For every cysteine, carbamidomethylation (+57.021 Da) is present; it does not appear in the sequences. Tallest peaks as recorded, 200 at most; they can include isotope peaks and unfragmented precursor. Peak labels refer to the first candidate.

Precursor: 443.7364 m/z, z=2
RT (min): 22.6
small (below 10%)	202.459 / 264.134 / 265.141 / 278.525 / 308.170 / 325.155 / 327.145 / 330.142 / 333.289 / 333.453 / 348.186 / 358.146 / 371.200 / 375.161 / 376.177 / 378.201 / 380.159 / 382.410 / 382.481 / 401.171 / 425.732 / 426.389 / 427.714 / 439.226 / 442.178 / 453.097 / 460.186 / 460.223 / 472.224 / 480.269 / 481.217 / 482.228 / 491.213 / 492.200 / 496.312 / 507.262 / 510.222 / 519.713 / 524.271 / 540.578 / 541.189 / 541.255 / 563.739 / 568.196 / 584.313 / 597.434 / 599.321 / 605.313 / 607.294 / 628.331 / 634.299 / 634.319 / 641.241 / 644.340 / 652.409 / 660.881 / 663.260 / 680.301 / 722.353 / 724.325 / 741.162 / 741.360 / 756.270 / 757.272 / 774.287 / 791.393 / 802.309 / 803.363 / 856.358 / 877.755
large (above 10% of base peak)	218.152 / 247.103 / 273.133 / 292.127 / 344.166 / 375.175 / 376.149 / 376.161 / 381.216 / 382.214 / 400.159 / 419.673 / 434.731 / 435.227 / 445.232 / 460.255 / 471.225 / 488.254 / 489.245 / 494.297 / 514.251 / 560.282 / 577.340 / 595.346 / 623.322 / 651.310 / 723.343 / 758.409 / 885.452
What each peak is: 218.152 -> y2 +AK; 381.216 -> y3 +Y; 494.297 -> y4 +I; 595.346 -> y5 +T; 758.409 -> y6 +Y; 292.127 -> b2 +QY; 577.340 -> y5-18; 371.200 -> y6-17^2+; 375.161 -> b3-18; 376.149 -> b3-17; 488.254 -> b4-18; 651.310 -> b5-18; 722.353 -> b6-18; 723.343 -> b6-17; 264.134 -> a2; 434.731 -> parent-18^2+; 435.227 -> parent-17^2+; 378.201 -> YTI internal
Call: QYTIYAK [very high]
Modifications: none; Precursor error: -1.5 ppm; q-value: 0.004; Measured neutral mass: 885.458 Da; Stretches of unproven order: A6-K7

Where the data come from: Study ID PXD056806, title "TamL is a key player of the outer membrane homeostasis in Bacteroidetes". Organism: Flavobacterium johnsoniae. Experimental condition: medium: CYE medium. Proteins were cut into peptides with trypsin. MS used: timsTOF Pro.